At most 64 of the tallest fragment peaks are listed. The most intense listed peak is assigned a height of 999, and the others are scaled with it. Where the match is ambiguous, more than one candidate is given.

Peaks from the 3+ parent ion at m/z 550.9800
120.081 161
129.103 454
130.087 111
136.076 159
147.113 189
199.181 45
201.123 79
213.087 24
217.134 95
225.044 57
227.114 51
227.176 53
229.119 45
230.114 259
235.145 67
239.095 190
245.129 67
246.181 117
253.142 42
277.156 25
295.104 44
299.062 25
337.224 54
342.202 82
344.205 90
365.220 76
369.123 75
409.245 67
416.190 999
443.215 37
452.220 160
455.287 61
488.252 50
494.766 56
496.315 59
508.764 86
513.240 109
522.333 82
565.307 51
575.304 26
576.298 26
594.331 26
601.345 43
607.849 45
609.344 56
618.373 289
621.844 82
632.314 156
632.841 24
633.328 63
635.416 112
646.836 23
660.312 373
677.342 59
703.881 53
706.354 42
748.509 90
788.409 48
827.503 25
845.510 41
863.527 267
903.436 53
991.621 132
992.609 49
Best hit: SRGDPFKDIILYVK
Posterior probability: 99%
Other possibilities: nothing close
Mods: none; Calculated monoisotopic mass: 1649.9141 Da; Mass error: +2.5 ppm; Bond coverage: 10 of 13; Protein match: eIF5-mimic protein 2 (BZW1, Q7L1Q6); Position in protein: 266-279; Taxon: Homo sapiens
Annotated peaks: 147.11 -> y1+ | 246.18 -> y2+ | 409.25 -> y3+ | 522.33 -> y4+ | 635.42 -> y5+ | 748.51 -> y6+ | 863.53 -> y7+ | 991.62 -> y8+ | 496.32 -> y8++ | 618.37 -> y10++ | 416.19 -> b4+ | 513.24 -> b5+ | 660.31 -> b6+ | 788.41 -> b7+ | 903.44 -> b8+ | 452.22 -> b8++ | 508.76 -> b9++ | 565.31 -> b10++ | 621.84 -> b11++ | 129.10 -> y1-H2O+ | 130.09 -> y1-NH3+ | 845.51 -> y7-H2O+ | 227.11 -> b2-NH3+ | 443.22 -> b8-H2O++ | 632.31 -> a6+ | 199.18 -> int(II-CO) | 201.12 -> int(DI-CO) | 213.09 -> int(DP) | 217.13 -> int(PF-CO) | 227.18 -> int(II) | 229.12 -> int(DI) | 245.13 -> int(PF) | 277.16 -> int(LY) | 342.20 -> int(DII) | 455.29 -> int(DIIL) | 488.25 -> int(DPFK) | 120.08 -> Imm-F | 136.08 -> Imm-Y

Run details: Sample origin: Homo sapiens. Ion dissociation was performed by HCD.